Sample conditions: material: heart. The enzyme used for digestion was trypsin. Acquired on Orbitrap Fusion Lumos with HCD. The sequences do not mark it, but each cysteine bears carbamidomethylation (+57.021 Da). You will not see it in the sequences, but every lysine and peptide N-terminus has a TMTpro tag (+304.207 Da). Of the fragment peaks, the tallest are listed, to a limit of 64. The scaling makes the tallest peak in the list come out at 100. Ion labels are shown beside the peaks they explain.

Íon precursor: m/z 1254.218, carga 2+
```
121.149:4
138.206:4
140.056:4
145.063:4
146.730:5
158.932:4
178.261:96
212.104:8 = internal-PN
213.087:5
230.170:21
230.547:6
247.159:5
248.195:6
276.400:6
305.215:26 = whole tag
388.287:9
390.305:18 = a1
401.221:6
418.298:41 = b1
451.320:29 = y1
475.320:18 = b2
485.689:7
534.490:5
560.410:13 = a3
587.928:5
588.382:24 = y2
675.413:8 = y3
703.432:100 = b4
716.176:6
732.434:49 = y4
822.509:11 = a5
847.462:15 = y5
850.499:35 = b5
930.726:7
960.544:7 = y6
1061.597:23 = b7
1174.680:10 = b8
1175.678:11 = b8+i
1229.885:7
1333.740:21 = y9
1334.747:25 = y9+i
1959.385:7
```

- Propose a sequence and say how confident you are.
  1. LGLDFPNLPYLIDGSHK (confidence 99%)

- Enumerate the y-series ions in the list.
  y1, y2, y3, y4, y5, y6 and y9.

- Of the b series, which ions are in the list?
  b1, b2, b4, b5, b7 and b8.

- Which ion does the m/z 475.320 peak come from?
  m/z 475.320 is identified as b2, representing the first 2 residues (LG), charge 1+.